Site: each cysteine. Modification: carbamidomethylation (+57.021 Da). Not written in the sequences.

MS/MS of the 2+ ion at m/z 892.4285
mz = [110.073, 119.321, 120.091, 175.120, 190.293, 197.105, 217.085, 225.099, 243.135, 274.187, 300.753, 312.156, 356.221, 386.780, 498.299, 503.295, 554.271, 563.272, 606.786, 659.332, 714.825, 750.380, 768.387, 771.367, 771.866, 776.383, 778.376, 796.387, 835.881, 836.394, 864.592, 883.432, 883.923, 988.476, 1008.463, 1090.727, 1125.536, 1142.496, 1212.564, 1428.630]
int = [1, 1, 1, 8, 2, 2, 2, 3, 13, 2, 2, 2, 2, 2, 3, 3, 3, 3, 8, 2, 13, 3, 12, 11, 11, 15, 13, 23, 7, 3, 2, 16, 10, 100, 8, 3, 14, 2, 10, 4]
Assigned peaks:
  175.120 y1
  274.187 y2
  503.295 y4
  776.383 y7
  988.476 y9
  1125.536 y10
  563.272 y10^2
  1212.564 y11
  606.786 y11^2
  1428.630 y13
  714.825 y13^2
  771.367 y14^2
  835.881 y15^2
  243.135 b2
  356.221 b3
  659.332 b6
  796.387 b7
  1008.463 b9
  778.376 b7-H2O
  768.387 a7
  883.432 precursor-H2O^2
  883.923 precursor-NH3^2
  197.105 int. SH-CO
  225.099 int. SH
  110.073 immonium H
  771.866 y14^2+i
Likeliest peptide: LELSESHPDSGEQTVR
Posterior probability: 99%
Protein's organism: Homo sapiens | Observed mass: 1782.842 Da | Order taken from the database: S4-E5, P8-D9, S10-E12, Q13-T14

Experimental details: Sample: Homo sapiens. The method of fragmentation was HCD.